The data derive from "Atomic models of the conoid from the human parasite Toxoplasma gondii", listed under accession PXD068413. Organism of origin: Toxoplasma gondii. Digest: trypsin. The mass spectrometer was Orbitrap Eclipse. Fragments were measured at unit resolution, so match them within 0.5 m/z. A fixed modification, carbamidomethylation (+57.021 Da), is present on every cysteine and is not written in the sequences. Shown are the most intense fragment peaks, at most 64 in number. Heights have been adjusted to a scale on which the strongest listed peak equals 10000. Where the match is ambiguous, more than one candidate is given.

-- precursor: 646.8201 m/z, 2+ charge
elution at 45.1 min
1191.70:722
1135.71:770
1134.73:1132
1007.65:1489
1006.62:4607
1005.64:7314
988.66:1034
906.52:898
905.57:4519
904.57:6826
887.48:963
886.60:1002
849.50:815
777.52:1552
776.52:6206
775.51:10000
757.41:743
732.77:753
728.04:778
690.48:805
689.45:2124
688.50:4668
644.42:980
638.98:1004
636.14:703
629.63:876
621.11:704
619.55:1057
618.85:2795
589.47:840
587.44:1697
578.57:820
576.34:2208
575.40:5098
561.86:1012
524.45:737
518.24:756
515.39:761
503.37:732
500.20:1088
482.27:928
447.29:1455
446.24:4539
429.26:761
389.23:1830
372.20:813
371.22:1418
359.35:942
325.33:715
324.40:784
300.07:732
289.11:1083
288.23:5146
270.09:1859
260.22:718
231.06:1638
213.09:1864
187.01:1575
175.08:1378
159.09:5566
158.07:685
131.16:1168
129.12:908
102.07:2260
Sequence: TGETESLESALR
Match confidence: 99%
Calculated mass: 1291.6256 Da
Error: +0.1 ppm
Matched intensity: 72%
Cleavages seen: 10 of 11
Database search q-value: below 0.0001
Matched peaks:
ion	m/z
a2	131.16
y1-NH3	158.07
b2	159.09
y1	175.08
a3	260.22
b3-H2O	270.09
y2 or b3	288.23
y3	359.35
b4-H2O	371.22
b4	389.23
y4-NH3	429.26
y4	446.24
y4 M+1	447.29
b5-H2O	500.20
y9^2+	503.37
b5	518.24
y5	575.40
y5 M+1	576.34
y11-H2O^2+ or b6-H2O	587.44
y6	688.50
y6 M+1	689.45
y7-H2O	757.41
y7	775.51
y7 M+1	776.52
y8-H2O	886.60
y8	904.57
y8 M+1	905.57
y9	1005.64
y9 M+1	1006.62
y10	1134.73
y10 M+1	1135.71
y11	1191.70